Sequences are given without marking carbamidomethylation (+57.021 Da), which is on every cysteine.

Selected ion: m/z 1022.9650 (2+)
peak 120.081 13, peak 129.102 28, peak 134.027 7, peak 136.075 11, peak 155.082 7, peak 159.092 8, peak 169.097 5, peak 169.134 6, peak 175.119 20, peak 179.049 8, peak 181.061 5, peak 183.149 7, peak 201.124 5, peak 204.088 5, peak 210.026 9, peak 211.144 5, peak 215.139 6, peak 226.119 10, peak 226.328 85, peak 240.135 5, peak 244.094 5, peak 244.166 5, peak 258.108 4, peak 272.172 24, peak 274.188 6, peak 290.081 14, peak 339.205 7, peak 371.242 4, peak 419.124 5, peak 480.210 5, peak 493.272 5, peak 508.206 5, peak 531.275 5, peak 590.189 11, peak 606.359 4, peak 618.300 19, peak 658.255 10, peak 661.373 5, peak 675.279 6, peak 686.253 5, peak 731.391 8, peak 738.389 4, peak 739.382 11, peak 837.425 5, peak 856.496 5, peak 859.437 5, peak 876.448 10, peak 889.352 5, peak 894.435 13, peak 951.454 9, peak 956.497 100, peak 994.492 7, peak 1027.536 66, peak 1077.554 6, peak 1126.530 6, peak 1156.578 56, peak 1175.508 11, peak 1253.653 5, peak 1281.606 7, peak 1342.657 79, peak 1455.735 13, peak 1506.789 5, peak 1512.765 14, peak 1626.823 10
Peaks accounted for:
y1 175.119
y2 272.172
y3 371.242
y4 531.275
y5 618.300
y6 731.391
y7 859.437
y8 956.497
y9 1027.536
y10 1156.578
y11 1342.657
y12 1455.735
y13 1512.765
y14 1626.823
b2 290.081
b3 419.124
b5 590.189
b7 889.352
b6-NH3 686.253
int. AP 169.097
int. IS 201.124
int. PQ 226.119
int. EN 244.094
int. PQI 339.205
imm(W) 159.092
ID: CQ[Deamidated]ENGLWEAPQISCVPR (very high)
Monoisotopic mass: 2043.9142 Da | Matched intensity: 58% | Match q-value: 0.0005 | Stretches of unproven order: C1-Q2

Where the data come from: The sample was sourced from Rattus norvegicus. Recorded for this sample: strain: Brown Norway; material: visual cortex. The digest was prepared with trypsin. Instrument used: Orbitrap Exploris 480.